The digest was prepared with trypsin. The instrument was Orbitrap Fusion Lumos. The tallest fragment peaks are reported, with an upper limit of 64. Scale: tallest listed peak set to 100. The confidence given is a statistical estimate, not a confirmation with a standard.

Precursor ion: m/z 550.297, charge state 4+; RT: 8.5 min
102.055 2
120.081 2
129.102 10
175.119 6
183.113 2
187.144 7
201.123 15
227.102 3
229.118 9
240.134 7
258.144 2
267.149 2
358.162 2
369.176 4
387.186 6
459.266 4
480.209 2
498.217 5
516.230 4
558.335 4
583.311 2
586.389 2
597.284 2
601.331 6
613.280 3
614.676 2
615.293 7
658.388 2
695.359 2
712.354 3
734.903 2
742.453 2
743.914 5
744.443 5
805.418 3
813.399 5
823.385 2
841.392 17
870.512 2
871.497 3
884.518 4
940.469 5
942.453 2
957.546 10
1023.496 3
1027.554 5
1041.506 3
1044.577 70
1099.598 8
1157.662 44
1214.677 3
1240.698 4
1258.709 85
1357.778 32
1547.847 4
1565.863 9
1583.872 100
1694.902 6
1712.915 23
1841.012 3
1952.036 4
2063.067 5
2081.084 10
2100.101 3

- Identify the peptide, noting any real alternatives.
  #1 VEEKEPEVTISSIRPISER	0.99

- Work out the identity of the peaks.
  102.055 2 imm(E)
120.081 2 ?
129.102 10 ?
175.119 6 y1
183.113 2 ?
187.144 7 ?
201.123 15 a2
227.102 3 int(EP)
229.118 9 b2
240.134 7 int(EK-18)
258.144 2 int(EK)
267.149 2 ?
358.162 2 b3
369.176 4 int(EEK-18)
387.186 6 int(EEK)
459.266 4 ?
480.209 2 ?
498.217 5 ?
516.230 4 int(EEKE)
558.335 4 ?
583.311 2 ?
586.389 2 ?
597.284 2 b5-18
601.331 6 y5
613.280 3 ?
614.676 2 ?
615.293 7 b5
658.388 2 ?
695.359 2 ?
712.354 3 b6
734.903 2 y13-18^2+
742.453 2 ?
743.914 5 y13^2+
744.443 5 ?
805.418 3 ?
813.399 5 a7
823.385 2 b7-18
841.392 17 b7
870.512 2 y7
871.497 3 ?
884.518 4 ?
940.469 5 b8
942.453 2 ?
957.546 10 y8
1023.496 3 b9-18
1027.554 5 y9-17
1041.506 3 b9
1044.577 70 y9
1099.598 8 ?
1157.662 44 y10
1214.677 3 ?
1240.698 4 y11-18
1258.709 85 y11
1357.778 32 y12
1547.847 4 ?
1565.863 9 y14-18
1583.872 100 y14
1694.902 6 b15
1712.915 23 y15
1841.012 3 y16
1952.036 4 y17-18
2063.067 5 ?
2081.084 10 y18-18
2100.101 3 ?

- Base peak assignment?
  What appears at m/z 1583.872 is y14, namely the last 14 residues (PEVTISSIRPISER), charge 1+.